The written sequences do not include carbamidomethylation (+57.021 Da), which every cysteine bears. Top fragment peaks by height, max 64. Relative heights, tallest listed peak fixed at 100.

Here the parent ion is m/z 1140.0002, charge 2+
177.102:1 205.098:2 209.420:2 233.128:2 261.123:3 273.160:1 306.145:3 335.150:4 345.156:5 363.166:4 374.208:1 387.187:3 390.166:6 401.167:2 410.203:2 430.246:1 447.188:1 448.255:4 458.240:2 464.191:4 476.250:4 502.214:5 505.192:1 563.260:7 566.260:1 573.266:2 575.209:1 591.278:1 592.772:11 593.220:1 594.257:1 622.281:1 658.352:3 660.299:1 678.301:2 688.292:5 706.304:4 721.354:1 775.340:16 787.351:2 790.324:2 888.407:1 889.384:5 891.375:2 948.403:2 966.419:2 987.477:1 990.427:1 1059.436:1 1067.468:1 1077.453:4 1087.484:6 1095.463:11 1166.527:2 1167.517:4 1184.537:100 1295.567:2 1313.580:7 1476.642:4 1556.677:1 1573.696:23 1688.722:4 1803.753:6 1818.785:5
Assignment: GFTGIDDPYEPPTNPDVECR
Assignment confidence: high
PTMs: only the fixed ones
Calculated monoisotopic mass: 2277.9848 Da
Explained intensity: 89%
Source protein: Probable adenylyl-sulfate kinase (cysC, P72940)
Location: 133-152
Organism: Synechocystis sp.
Precursor neutral mass: 2277.986 Da
Fragment annotation:
177.102 1 a2
205.098 2 b2
209.420 2 unknown
233.128 2 internal PY-CO
261.123 3 internal PY
273.160 1 unknown
306.145 3 b3
335.150 4 y2
345.156 5 b4-H2O
363.166 4 b4
374.208 1 unknown
387.187 3 internal TGID
390.166 6 internal PYE
401.167 2 internal GIDD
410.203 2 internal PPTN
430.246 1 unknown
447.188 1 unknown
448.255 4 a5
458.240 2 b5-H2O
464.191 4 y3
476.250 4 b5
502.214 5 unknown
505.192 1 internal DPYE
563.260 7 y4
566.260 1 unknown
573.266 2 b6-H2O
575.209 1 unknown
591.278 1 b6
592.772 11 y10++
593.220 1 unknown
594.257 1 unknown
622.281 1 internal PPTNPD
658.352 3 unknown
660.299 1 unknown
678.301 2 unknown
688.292 5 b7-H2O
706.304 4 b7
721.354 1 unknown
775.340 16 y6
787.351 2 y13++
790.324 2 unknown
888.407 1 unknown
889.384 5 y7
891.375 2 unknown
948.403 2 b9-H2O
966.419 2 b9
987.477 1 unknown
990.427 1 y8
1059.436 1 unknown
1067.468 1 a10
1077.453 4 b10-H2O
1087.484 6 y9
1095.463 11 b10
1166.527 2 y10-H2O
1167.517 4 y10-NH3
1184.537 100 y10
1295.567 2 y11-H2O
1313.580 7 y11
1476.642 4 y12
1556.677 1 y13-NH3
1573.696 23 y13
1688.722 4 y14
1803.753 6 y15
1818.785 5 unknown

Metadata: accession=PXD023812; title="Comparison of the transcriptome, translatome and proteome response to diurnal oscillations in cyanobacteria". Species: Synechocystis sp. PCC 6803 substr. GT-I. Recorded for this sample: strain: PCC 6803 substrain GT-I; material: cells; medium: BG-11; setting: turbidostat photobioreactor, artificial day-night light regime, 7% CO2. Proteolysis: trypsin. Instrument used: Q Exactive HF. Fragmentation used: HCD.